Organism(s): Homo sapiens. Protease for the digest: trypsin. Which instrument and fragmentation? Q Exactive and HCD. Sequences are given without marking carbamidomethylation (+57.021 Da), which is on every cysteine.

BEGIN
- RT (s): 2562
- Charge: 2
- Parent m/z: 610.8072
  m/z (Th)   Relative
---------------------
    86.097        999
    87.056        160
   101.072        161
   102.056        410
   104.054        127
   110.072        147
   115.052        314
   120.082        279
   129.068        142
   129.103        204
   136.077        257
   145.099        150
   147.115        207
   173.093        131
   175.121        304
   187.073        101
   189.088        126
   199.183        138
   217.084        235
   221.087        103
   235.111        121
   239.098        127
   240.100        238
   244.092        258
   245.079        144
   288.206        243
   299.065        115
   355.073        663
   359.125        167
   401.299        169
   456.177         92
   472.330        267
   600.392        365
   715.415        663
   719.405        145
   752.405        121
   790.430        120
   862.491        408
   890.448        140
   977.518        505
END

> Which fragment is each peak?
86.097 immonium L/I, 87.056 a2+, 101.072 immonium Q, 102.056 immonium E, 115.052 b2+, 120.082 immonium F, 175.121 y1+, 187.073 internal-GE, 217.084 internal-ED-CO, 244.092 b3+, 245.079 internal-ED, 288.206 y2+, 359.125 b4+, 401.299 y3+, 472.330 y4+, 600.392 y5+, 715.415 y6+, 862.491 y7+, 977.518 y8+

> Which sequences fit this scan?
- GGEDFDQALLR 99%